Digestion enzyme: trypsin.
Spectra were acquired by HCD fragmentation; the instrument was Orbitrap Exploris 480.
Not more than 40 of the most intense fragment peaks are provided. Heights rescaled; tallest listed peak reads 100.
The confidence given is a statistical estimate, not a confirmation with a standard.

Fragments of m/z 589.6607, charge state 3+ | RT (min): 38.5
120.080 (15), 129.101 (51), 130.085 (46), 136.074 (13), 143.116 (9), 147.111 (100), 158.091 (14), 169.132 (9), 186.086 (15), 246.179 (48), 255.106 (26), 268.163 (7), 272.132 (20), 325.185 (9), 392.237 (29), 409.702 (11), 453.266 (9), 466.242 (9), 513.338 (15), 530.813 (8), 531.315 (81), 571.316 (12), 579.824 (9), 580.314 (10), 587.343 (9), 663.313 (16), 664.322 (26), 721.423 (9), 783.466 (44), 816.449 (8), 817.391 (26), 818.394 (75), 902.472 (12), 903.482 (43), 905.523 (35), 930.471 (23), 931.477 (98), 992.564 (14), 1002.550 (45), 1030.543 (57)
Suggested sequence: GTAAEIEAAGIPVQVVNK (prob. 0.35) / anything else (prob. 0.65)
Assignments: 129.10: y1-H2O | 130.09: y1-NH3 | 147.11: y1 | 325.19: int(PVQ) | 392.24: y7++ | 587.34: y5 | 783.47: y7